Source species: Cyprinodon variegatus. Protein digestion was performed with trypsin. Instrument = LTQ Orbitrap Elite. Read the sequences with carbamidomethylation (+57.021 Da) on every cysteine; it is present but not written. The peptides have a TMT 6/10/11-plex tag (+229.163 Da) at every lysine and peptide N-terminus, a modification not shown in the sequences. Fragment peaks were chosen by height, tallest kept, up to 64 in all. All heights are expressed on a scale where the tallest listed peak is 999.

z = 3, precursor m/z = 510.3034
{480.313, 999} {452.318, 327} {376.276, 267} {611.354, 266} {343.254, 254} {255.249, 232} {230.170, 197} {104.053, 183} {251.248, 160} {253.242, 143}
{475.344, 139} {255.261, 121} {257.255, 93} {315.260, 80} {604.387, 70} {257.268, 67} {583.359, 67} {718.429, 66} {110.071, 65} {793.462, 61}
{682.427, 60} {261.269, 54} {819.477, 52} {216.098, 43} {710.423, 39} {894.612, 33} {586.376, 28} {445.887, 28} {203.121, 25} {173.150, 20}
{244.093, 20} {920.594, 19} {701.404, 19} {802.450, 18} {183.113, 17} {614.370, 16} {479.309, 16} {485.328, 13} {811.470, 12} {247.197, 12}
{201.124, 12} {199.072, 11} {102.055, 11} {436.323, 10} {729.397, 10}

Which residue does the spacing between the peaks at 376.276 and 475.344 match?
The gap amounts to 99.068; the matching residue is valine (V) at residue mass 99.068.

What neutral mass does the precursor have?
Neutral mass = 3 × (m/z − 1.00728) = 1527.888 Da.

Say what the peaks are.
{"376.28": "y1", "475.34": "y2", "604.39": "y3", "718.43": "y4", "819.48": "y5", "343.25": "b1", "480.31": "b2", "611.35": "b3", "710.42": "b4", "811.47": "b5", "586.38": "y3-H2O", "701.40": "y4-NH3", "802.45": "y5-NH3", "793.46": "b5-H2O", "315.26": "a1", "452.32": "a2", "583.36": "a3", "682.43": "a4", "183.11": "internal-VT-H2O", "201.12": "internal-VT", "216.10": "internal-TN", "244.09": "internal-NE", "102.06": "imm. E", "104.05": "imm. M", "110.07": "imm. H", "230.17": "intact tag"}

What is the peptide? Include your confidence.
LHMVTNEVK [confident]